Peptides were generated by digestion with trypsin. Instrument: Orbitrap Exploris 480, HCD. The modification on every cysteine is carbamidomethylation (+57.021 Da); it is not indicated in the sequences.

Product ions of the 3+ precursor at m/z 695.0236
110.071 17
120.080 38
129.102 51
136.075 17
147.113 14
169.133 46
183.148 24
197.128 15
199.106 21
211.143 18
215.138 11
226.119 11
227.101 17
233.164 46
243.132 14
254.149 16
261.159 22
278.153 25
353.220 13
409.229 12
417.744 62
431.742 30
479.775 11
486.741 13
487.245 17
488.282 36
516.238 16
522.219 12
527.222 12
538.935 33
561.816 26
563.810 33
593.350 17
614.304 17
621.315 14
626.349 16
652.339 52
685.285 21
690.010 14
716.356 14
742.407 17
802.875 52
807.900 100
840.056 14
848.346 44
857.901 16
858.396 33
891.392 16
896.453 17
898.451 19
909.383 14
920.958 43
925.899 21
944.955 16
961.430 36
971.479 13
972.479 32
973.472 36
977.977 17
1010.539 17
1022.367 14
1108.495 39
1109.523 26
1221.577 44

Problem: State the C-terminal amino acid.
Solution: The residue is lysine (K).

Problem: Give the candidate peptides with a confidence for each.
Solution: KKEEHPILFLYYEDMK
Conf.: 0.99

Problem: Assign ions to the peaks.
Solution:
y1: 147.113
y2: 278.153
y4: 522.219
y5: 685.285
y6: 848.346
y7: 961.430
y8: 1108.495
y9: 1221.577
y11 2+: 716.356
y15 2+: 977.977
b2 2+: 129.102
b5: 652.339
b7 2+: 431.742
b8 2+: 488.282
b9 2+: 561.816
b8-NH3 2+: 479.775
immonium H: 110.071
immonium F: 120.080
immonium Y: 136.075

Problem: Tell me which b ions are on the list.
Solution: b2, b5, b7, b8 and b9.

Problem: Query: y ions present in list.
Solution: y1, y2, y4, y5, y6, y7, y8, y9, y11 and y15.

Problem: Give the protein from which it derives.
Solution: Sulfotransferase 1B1 (SULT1B1, O43704), residues 183 to 198.

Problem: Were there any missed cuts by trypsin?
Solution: Yes, 2: after K1 and K2.